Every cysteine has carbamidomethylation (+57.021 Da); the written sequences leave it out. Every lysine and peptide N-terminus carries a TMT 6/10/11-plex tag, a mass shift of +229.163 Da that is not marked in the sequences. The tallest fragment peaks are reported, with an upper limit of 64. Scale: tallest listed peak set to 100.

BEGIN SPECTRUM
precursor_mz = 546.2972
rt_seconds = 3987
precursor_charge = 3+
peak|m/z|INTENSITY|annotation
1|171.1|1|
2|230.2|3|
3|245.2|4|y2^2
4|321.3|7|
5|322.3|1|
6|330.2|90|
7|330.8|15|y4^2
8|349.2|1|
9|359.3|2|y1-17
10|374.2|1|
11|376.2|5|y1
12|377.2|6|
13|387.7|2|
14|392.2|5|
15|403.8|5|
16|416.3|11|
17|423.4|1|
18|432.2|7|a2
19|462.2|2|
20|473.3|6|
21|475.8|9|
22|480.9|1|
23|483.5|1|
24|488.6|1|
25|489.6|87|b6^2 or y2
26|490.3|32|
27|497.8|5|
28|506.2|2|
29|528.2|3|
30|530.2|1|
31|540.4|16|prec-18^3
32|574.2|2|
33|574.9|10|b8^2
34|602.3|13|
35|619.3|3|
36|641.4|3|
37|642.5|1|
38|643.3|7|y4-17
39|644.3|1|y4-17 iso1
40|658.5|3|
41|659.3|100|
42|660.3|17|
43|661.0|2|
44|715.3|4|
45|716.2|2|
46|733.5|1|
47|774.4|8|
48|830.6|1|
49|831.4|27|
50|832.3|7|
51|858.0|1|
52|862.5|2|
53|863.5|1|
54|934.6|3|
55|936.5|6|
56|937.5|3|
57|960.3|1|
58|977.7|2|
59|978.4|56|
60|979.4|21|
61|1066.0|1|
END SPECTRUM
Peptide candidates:
#1 DDPFCIGNLK (confidence 95%)
PTMs: only the fixed ones; Theoretical neutral mass: 1635.8696 Da; Intensity explained: 24%; Protein's organism: Homo sapiens; Precursor neutral mass: 1635.870 Da

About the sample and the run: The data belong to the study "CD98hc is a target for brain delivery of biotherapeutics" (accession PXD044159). The sample is from Homo sapiens. The proteins underwent trypsin digestion. Instrument: Orbitrap Fusion; fragmentation: CID. MS2 resolution: low (0.5 m/z tolerance).